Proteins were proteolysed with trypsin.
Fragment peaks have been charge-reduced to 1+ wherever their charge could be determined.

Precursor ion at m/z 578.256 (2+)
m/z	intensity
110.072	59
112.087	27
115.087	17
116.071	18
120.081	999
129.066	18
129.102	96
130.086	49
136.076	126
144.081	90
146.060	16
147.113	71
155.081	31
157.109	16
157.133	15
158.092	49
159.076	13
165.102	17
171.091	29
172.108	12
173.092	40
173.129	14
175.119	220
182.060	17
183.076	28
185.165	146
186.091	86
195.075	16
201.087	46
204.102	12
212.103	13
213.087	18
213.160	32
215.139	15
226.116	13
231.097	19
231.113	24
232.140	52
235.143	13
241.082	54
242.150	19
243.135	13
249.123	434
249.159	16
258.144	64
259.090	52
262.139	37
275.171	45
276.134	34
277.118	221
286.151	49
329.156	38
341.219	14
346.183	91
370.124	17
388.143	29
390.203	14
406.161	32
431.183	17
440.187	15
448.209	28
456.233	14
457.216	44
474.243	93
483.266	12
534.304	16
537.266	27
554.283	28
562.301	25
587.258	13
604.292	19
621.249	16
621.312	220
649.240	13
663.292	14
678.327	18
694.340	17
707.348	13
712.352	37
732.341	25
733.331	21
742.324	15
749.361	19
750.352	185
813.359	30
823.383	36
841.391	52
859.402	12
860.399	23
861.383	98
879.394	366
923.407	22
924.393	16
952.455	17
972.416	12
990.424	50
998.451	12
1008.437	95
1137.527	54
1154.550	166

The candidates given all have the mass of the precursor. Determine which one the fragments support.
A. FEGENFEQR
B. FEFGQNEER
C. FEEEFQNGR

Final answer: C, FEEEFQNGR.

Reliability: very high
Ion assignments:
120.081,F immonium
249.123,a(2)
879.394,y(7)
277.118,b(2)
175.119,y(1)
621.312,y(5)
750.352,y(6)
861.383,y(7)-H2O
1008.437,y(8)
474.243,y(4)
346.183,y(3)
241.082,int. EE-H2O
259.090,int. EE
232.140,y(2)
990.424,y(8)-H2O
158.092,y(1)-NH3
457.216,y(4)-NH3
329.156,y(3)-NH3
276.134,int. FQ
406.161,b(3)
112.087,R-NH3 immonium
732.341,y(6)-H2O
733.331,y(6)-NH3
231.097,int. EE-CO
157.109,y(1)-H2O
456.233,y(4)-H2O